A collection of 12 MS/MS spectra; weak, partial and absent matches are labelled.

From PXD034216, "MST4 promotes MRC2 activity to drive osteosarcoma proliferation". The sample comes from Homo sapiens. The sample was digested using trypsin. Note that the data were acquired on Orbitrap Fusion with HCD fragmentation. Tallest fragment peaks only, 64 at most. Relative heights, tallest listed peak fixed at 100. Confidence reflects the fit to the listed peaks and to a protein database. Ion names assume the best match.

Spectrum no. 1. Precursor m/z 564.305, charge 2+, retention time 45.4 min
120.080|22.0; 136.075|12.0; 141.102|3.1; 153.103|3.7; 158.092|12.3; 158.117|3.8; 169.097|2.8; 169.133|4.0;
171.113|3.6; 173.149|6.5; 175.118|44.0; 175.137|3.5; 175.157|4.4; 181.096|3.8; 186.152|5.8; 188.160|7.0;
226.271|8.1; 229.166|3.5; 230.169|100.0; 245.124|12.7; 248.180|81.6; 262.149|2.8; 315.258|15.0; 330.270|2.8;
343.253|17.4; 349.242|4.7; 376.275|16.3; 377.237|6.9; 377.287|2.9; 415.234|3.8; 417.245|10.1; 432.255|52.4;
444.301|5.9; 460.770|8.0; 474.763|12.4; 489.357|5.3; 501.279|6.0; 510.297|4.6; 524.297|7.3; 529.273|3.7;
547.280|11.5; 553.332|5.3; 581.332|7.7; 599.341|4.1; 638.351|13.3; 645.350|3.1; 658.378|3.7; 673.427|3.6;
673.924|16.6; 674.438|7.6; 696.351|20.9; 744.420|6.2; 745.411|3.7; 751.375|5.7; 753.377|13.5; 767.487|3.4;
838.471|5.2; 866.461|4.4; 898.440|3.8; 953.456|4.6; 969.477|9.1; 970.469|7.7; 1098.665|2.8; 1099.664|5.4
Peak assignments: 175.12 y_1 +R | 262.15 y_2 +S | 432.26 y_4 +GL | 547.28 y_5 +N(+0.98) | 751.38 y_7 +GF | 377.24 b_1 +(+229.16)-F | 581.33 b_3 +GF | 696.35 b_4 +N(+0.98) | 753.38 b_5 +G | 866.46 b_6 +L | 158.09 y_1-NH3 | 245.12 y_2-NH3 | 415.23 y_4-NH3 | 529.27 y_5-H2O | 349.24 a_1 | 553.33 a_3 | 120.08 Imm-F | 230.17 intact tag
Possible identities: {"(+229.16)-FGFN(+0.98)GLSR": "99%"}
Chemical formula: C49[13C]4H79N12[15N]O14; Calculated monoisotopic mass: 1126.5974 Da

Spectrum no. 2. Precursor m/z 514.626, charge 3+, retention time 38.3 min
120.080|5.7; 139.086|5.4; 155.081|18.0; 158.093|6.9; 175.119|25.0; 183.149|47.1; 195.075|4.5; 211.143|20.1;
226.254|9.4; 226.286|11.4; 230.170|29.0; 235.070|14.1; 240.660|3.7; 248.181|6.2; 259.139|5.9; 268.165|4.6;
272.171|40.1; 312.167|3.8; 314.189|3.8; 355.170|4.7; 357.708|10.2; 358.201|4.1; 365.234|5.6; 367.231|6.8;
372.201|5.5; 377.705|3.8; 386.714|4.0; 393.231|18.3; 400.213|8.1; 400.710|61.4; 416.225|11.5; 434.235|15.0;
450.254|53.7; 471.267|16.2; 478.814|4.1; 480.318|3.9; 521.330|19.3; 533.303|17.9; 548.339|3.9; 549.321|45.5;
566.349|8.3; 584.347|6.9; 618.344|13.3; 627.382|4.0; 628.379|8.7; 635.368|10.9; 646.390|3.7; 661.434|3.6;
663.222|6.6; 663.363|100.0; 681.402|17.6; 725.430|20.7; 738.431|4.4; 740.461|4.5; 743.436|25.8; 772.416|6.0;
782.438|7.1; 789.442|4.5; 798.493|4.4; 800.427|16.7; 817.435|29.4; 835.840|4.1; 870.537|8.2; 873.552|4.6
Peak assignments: none
Possible identities: unassigned

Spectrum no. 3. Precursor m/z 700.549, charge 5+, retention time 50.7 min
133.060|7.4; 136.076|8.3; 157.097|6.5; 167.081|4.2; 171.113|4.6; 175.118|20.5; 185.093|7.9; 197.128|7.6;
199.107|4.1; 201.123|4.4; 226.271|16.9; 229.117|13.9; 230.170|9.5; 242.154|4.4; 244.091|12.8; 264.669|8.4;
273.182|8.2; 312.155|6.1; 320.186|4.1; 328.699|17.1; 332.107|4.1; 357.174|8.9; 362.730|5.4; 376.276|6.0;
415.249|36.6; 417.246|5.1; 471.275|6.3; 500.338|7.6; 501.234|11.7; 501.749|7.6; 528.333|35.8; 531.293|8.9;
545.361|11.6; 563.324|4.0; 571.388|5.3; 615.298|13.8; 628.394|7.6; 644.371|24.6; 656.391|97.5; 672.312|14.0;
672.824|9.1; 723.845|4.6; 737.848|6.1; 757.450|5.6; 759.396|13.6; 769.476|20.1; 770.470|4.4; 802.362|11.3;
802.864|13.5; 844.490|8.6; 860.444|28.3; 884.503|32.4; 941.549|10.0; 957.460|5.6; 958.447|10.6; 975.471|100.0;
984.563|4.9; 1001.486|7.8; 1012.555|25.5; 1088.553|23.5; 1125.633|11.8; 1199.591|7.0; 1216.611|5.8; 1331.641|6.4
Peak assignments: 175.12 y_1 +R | 571.39 y_5 | 757.45 y_7 +AD | 844.49 y_8 +S | 941.55 y_9 +P | 471.28 y_9²⁺ | 1125.63 y_11 +PS | 563.32 y_11²⁺ | 1001.49 b_7 | 615.30 b_9²⁺ +IN(+0.98) | 672.31 b_11²⁺ +GG | 737.85 b_12²⁺ +M | 802.36 b_13²⁺ +E | 230.17 intact tag | 802.86 b_13²⁺ M+1
Possible identities: {"(+229.16)-RDPSSNDIN(+0.98)GGMEPTPSTVSTPSPSADLLGLR": "85%"}
Chemical formula: C143[13C]4H241N40[15N]O55S; Calculated monoisotopic mass: 3497.7147 Da

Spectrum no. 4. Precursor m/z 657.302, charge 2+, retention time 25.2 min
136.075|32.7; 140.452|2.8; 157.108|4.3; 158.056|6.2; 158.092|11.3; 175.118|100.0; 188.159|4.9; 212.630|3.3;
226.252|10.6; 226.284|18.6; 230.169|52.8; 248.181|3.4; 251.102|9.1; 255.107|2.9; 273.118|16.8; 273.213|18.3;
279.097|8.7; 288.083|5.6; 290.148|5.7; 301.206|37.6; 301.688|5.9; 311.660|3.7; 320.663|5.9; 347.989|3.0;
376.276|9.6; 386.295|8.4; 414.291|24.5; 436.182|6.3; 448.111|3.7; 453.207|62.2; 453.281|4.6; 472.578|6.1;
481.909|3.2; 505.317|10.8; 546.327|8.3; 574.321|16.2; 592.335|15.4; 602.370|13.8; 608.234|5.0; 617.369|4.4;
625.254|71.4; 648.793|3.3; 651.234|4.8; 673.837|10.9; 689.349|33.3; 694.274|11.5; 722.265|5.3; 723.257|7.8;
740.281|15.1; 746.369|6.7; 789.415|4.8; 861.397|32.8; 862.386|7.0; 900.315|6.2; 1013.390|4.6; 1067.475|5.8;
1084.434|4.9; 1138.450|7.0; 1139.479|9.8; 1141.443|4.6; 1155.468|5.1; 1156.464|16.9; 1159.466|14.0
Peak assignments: 175.12 y_1 +R | 290.15 y_2 +D | 453.21 y_3 +Y | 625.25 y_5 +GD | 740.28 y_6 +N(+0.98) | 900.32 y_7 +C(+57.02) | 1013.39 y_8 +L | 301.21 b_1 +(+229.16)-A | 414.29 b_2 +L | 574.32 b_3 +C(+57.02) | 689.35 b_4 +N(+0.98) | 746.37 b_5 +G | 861.40 b_6 +D | 1139.48 b_8 +YD | 157.11 y_1-H2O | 158.09 y_1-NH3 | 273.12 y_2-NH3 | 436.18 y_3-NH3 | 608.23 y_5-NH3 | 722.27 y_6-H2O | 723.26 y_6-NH3 | 273.21 a_1 | 386.30 a_2 | 546.33 a_3 | 648.79 prec-NH3²⁺ | 251.10 int. DY-CO | 279.10 int. DY | 288.08 int. N(+0.98)GD | 448.11 int. C(+57.02)N(+0.98)GD | 136.08 Imm-Y | 230.17 intact tag
Possible identities: {"(+229.16)-ALC(+57.02)N(+0.98)GDYDR": "99%"}
Chemical formula: C51[13C]4H85N14[15N]O20S; Calculated monoisotopic mass: 1312.5921 Da

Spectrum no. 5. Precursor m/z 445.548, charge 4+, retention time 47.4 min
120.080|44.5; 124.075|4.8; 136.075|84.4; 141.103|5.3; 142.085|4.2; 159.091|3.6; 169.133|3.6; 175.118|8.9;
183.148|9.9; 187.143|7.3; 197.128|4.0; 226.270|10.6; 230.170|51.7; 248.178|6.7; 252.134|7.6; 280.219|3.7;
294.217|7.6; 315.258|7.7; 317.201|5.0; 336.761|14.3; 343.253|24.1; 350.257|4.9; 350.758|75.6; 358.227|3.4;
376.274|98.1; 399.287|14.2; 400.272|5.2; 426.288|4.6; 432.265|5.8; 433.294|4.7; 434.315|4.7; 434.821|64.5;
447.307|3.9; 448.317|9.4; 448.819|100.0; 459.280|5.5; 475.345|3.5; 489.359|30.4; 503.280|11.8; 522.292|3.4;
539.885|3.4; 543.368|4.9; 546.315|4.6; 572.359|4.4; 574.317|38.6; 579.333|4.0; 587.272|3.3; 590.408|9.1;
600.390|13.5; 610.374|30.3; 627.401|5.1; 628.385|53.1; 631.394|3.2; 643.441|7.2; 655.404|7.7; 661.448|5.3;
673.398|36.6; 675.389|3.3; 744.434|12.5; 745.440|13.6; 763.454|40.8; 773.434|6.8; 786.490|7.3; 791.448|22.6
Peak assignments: 376.27 y_1 +K(+229.16) | 475.35 y_2 +V | 786.49 y_5 +LES(-18.01) | 294.22 b_1²⁺ +(+229.16)-K(+229.16) | 350.76 b_2²⁺ +L | 399.29 b_3²⁺ +P | 448.82 b_4²⁺ +V | 230.17 intact tag
Possible identities: {"(+229.16)-K(+229.16)LPVPLES(-18.01)VK(+229.16)": "65%", "(+229.16)-K(+229.16)LPVPLE(-18.01)SVK(+229.16)": "25%"}
Too few site-determining ions to place the modification firmly.

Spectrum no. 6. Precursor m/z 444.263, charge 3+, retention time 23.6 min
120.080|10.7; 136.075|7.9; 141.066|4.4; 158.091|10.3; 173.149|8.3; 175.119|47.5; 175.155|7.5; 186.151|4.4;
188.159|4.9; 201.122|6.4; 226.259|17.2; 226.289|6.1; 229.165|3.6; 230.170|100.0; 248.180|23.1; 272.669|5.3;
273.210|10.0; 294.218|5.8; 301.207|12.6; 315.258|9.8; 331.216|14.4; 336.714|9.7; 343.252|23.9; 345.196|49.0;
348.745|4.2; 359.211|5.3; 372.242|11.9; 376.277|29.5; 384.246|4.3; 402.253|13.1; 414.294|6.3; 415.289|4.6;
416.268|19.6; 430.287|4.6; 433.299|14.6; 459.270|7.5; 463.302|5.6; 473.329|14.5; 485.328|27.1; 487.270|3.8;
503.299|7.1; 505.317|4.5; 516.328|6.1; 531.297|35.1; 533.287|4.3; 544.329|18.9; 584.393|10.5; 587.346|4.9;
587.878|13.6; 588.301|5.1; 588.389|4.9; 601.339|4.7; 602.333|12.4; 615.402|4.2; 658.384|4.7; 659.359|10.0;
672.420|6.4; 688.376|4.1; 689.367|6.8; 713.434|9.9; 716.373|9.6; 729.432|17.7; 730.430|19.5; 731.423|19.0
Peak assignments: 376.28 y_1 +K(+229.16) | 433.30 y_2 +G | 516.33 y_3 +T(-18.01) | 615.40 y_4 +V | 672.42 y_5 +G | 336.71 y_5²⁺ | 729.43 y_6 +G | 331.22 b_1 +(+229.16)-T | 402.25 b_2 +A | 531.30 b_3 +E | 602.33 b_4 +A | 659.36 b_5 +G | 716.37 b_6 +G | 416.27 y_2-NH3 | 384.25 b_2-H2O | 503.30 a_3 | 688.38 a_6 | 230.17 intact tag
Possible identities: {"(+229.16)-TAEAGGVT(-18.01)GK(+229.16)": "90%"}
Chemical formula: C52[13C]8H101N13[15N]2O18; Calculated monoisotopic mass: 1329.7658 Da

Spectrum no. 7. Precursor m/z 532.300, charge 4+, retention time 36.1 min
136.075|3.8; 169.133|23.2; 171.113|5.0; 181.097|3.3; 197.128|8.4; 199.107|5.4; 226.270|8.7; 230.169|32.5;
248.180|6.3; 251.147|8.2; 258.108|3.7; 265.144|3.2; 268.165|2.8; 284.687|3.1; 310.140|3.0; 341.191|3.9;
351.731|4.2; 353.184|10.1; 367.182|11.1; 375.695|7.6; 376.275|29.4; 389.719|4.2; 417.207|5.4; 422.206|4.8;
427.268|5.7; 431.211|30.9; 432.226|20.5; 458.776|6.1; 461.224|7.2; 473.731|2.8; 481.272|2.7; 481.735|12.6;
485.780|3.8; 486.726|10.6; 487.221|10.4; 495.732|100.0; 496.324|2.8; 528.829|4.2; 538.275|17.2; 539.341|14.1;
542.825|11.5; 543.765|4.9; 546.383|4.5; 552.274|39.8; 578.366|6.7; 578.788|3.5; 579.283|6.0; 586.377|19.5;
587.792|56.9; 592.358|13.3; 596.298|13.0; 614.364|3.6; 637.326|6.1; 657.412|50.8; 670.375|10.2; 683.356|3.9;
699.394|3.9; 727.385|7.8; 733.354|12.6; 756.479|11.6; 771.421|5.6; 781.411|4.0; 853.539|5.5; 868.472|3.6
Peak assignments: 376.28 y_1 +K(+229.16) | 586.38 y_3 +N(-17.03)L | 657.41 y_4 +A | 756.48 y_5 +V | 853.54 y_6 +P | 427.27 y_6²⁺ | 481.27 b_2 +(+229.16)-NH | 596.30 b_3 +D | 733.35 b_4 +H | 367.18 b_4²⁺ | 431.21 b_5²⁺ +Q | 495.73 b_6²⁺ +E | 552.27 b_7²⁺ +I | 587.79 b_8²⁺ +A | 637.33 b_9²⁺ +V | 422.21 b_5-H2O²⁺ | 486.73 b_6-H2O²⁺ | 487.22 b_6-NH3²⁺ | 543.77 b_7-NH3²⁺ | 578.79 b_8-H2O²⁺ | 169.13 int. VP-CO | 171.11 int. AV | 197.13 int. VP | 258.11 int. QE | 268.17 int. AVP | 230.17 intact tag
Possible identities: {"(+229.16)-NHDHQEIAVPVAN(-17.03)LK(+229.16)": "75%"}

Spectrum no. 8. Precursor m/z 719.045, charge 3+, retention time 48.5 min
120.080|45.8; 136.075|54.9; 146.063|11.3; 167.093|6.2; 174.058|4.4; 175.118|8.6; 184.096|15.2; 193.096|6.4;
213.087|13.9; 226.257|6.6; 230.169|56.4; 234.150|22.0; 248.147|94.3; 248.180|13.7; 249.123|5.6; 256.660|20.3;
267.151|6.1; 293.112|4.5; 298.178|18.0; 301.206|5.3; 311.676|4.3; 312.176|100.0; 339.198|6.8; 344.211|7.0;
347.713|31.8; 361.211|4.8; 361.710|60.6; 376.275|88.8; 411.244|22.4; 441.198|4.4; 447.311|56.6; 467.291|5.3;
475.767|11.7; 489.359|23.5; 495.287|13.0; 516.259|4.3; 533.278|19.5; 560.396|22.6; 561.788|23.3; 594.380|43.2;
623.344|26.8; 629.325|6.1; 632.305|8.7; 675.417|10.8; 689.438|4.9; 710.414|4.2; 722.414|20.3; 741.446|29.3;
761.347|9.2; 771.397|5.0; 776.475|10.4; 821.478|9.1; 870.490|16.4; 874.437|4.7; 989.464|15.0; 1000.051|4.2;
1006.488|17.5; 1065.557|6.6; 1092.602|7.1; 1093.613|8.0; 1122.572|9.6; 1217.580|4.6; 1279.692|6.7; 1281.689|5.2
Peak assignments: 376.28 y_1 +K(+229.16) | 447.31 y_2 +A | 594.38 y_3 +F | 741.45 y_4 +F | 870.49 y_5 +E | 301.21 b_1 +(+229.16)-A | 495.29 b_2 +H(+57.02) | 248.15 b_2²⁺ | 623.34 b_3 +Q | 312.18 b_3²⁺ | 722.41 b_4 +V | 361.71 b_4²⁺ | 821.48 b_5 +V | 411.24 b_5²⁺ | 475.77 b_6²⁺ +E | 1065.56 b_7 +D | 533.28 b_7²⁺ | 1122.57 b_8 +G | 561.79 b_8²⁺ | 467.29 a_2 | 293.11 int. YE | 120.08 Imm-F | 136.08 Imm-Y | 230.17 intact tag
Possible identities: {"(+229.16)-AH(+57.02)QVVEDGYEFFAK(+229.16)": "90%"}
Chemical formula: C94[13C]8H149N21[15N]2O28; Calculated monoisotopic mass: 2154.1151 Da

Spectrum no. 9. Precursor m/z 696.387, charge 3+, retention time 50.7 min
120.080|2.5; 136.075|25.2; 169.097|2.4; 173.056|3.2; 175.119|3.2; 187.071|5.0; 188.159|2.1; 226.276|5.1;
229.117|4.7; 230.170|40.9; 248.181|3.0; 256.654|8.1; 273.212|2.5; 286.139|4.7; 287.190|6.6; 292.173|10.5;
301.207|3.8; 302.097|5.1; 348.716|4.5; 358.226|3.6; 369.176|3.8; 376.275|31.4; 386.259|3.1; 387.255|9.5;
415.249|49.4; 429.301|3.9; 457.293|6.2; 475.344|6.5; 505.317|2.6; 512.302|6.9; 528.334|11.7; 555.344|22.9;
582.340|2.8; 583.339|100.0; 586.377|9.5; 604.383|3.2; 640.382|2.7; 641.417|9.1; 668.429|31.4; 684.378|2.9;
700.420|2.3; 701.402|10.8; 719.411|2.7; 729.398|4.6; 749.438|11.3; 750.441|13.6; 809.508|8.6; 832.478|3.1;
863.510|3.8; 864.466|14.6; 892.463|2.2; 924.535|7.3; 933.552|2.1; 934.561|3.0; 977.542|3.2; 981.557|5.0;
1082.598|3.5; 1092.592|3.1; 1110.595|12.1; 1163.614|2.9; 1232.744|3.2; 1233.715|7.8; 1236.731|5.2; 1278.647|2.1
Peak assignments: 376.28 y_1 +K(+229.16) | 475.34 y_2 +V | 604.38 y_3 +E | 701.40 y_4 +N(-17.03) | 864.47 y_5 +Y | 977.54 y_6 +L | 1163.61 y_8 +GE | 1278.65 y_9 +D | 287.19 b_1 +(+229.16)-G | 415.25 b_2 +Q | 512.30 b_3 +P | 583.34 b_4 +A | 809.51 b_6 +II | 924.54 b_7 +D | 981.56 b_8 +G | 1110.60 b_9 +E | 586.38 y_3-H2O | 684.38 y_4-NH3 | 892.46 y_14-NH3²⁺ | 1092.59 b_9-H2O | 387.26 a_2 | 555.34 a_4 | 1082.60 a_9 | 169.10 int. PA | 173.06 int. DG | 187.07 int. GE | 229.12 int. ID | 286.14 int. IDG | 302.10 int. DGE | 136.08 Imm-Y | 230.17 intact tag
Possible identities: {"(+229.16)-GQPAIIDGELYN(-17.03)EVK(+229.16)": "75%"}

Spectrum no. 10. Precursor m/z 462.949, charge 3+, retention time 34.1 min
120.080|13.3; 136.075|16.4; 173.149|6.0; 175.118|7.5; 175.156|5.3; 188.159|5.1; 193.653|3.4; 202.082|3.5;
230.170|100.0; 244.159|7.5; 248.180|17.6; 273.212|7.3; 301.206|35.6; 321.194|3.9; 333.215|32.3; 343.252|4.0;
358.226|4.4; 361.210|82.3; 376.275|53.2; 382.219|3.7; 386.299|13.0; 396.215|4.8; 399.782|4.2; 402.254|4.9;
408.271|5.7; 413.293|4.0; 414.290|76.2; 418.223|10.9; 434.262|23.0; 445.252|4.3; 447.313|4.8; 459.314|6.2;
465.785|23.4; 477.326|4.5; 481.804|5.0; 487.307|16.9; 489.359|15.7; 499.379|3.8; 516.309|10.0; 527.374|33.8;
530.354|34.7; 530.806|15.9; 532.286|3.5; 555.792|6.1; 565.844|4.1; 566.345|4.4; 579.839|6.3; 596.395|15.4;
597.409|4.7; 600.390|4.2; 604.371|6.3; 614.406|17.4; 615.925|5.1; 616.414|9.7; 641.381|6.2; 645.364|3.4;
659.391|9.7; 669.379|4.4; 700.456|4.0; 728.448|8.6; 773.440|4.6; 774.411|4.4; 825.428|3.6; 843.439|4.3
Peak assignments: 376.28 y_1 +K(+229.16) | 459.31 y_2 +T(-18.01) | 530.35 y_3 +A | 659.39 y_4 +E | 773.44 y_5 +N | 301.21 b_1 +(+229.16)-A | 414.29 b_2 +I | 527.37 b_3 +L | 614.41 b_4 +S | 728.45 b_5 +N | 641.38 y_4-H2O | 321.19 y_4-H2O²⁺ | 843.44 y_6-NH3 | 596.40 b_4-H2O | 273.21 a_1 | 386.30 a_2 | 499.38 a_3 | 700.46 a_5 | 230.17 intact tag
Possible identities: {"(+229.16)-AILSNEAT(-18.01)K(+229.16)": "80%"}

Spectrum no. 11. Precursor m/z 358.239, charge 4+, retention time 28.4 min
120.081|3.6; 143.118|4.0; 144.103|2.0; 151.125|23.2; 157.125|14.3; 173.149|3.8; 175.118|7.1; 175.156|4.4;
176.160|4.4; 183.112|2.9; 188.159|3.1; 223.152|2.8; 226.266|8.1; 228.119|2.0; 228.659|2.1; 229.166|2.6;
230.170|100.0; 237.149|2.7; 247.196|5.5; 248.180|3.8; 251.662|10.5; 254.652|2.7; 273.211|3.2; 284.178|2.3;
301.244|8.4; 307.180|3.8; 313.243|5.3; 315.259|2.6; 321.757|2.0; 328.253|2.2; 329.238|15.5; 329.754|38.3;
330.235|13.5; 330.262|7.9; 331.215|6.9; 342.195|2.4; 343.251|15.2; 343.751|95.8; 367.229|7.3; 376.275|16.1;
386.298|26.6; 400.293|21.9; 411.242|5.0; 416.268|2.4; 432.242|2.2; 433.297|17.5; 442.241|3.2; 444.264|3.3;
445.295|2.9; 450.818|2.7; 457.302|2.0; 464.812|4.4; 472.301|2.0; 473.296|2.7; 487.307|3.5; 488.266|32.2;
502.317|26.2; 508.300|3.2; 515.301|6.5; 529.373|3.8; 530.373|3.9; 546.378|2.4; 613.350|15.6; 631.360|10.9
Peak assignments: 376.28 y_1 +K(+229.16) | 445.30 y_2 +S(-18.01) | 223.15 y_2²⁺ | 502.32 y_3 +G | 251.66 y_3²⁺ | 631.36 y_4 +E | 329.24 b_1 +(+229.16)-V | 343.75 b_2²⁺ +K(+229.16) | 400.29 b_3²⁺ +L | 464.81 b_4²⁺ +E | 613.35 y_4-H2O | 307.18 y_4-H2O²⁺ | 301.24 a_1 | 230.17 intact tag
Possible identities: {"(+229.16)-VK(+229.16)LEGS(-18.01)K(+229.16)": "90%"}
Chemical formula: C57[13C]12H119N12[15N]3O16; Calculated monoisotopic mass: 1428.9273 Da

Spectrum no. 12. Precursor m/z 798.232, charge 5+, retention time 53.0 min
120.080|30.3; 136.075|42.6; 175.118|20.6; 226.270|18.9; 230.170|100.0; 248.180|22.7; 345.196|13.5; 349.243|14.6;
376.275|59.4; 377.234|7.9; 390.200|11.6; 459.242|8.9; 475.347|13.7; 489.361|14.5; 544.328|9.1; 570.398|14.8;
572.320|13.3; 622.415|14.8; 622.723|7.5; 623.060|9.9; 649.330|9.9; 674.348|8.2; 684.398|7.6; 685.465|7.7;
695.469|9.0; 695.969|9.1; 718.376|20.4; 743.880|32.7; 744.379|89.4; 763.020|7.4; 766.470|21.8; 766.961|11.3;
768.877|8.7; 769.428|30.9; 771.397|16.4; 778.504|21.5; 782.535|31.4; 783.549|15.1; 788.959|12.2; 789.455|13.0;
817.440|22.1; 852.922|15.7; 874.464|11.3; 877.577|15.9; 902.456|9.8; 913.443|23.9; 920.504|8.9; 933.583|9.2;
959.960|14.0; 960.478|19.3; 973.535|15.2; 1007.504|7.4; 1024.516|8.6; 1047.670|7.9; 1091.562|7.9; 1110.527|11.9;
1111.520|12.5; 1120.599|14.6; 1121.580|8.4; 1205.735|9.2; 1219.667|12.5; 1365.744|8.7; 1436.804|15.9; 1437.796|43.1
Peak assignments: 376.28 y_1 +K(+229.16) | 489.36 y_2 +I | 782.54 y_5 +PPV | 570.40 y_6²⁺ +K(+229.16) | 695.47 y_8²⁺ +HI | 345.20 b_1 +(+229.16)-D | 459.24 b_2 +N | 572.32 b_3 +I | 913.44 b_6 +PED | 649.33 b_9²⁺ +LRD | 771.40 b_11²⁺ +PF | 852.92 b_12²⁺ +Y | 902.46 b_13²⁺ +V | 959.96 b_14²⁺ +D | 544.33 a_3 | 120.08 Imm-F | 136.08 Imm-Y | 230.17 intact tag | 695.97 y_8²⁺ M+1
Possible identities: {"(+229.16)-DNIPEDLRDPFYVDQYEQEHIK(+229.16)PPVIK(+229.16) as its M+2 isotope": "98%"}
Chemical formula: C174[13C]12H285N40[15N]3O53; Calculated monoisotopic mass: 3984.1242 Da